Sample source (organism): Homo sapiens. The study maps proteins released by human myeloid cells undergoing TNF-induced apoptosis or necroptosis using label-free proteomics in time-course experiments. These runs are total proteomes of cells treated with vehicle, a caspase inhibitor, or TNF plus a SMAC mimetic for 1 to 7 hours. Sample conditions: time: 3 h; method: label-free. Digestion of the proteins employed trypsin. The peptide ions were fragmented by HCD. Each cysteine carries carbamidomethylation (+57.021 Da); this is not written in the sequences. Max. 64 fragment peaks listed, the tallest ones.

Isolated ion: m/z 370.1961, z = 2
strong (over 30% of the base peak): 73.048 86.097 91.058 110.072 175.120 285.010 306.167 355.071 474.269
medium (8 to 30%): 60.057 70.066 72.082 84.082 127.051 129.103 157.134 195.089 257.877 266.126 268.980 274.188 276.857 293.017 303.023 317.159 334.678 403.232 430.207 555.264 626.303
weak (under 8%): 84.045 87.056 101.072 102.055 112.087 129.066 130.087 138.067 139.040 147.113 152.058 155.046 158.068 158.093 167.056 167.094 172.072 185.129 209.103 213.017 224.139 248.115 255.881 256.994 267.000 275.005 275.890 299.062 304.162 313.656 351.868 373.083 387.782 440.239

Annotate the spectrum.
[(175.120, "y1+ +R"), (274.188, "y2+ +V"), (403.232, "y3+ +E"), (474.269, "y4+ +A"), (306.167, "y5++ +H"), (334.678, "y6++ +G"), (129.066, "b2+ +AG"), (266.126, "b3+ +H"), (158.093, "y1-NH3+"), (248.115, "b3-H2O+"), (101.072, "a2+"), (72.082, "immonium V"), (84.045, "immonium E-H2O"), (102.055, "immonium E"), (110.072, "immonium H"), (112.087, "immonium R-NH3")]

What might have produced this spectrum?
AGHAEVR
Reliability: confident

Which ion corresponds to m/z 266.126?
m/z 266.126 corresponds to b3+, i.e. the first 3 residues (AGH), charge 1+.

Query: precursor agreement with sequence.
Calculation gives m/z 370.1959, hence an error of +0.5 ppm.

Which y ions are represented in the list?
y1, y2, y3, y4, y5 and y6.

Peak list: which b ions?
b2 and b3.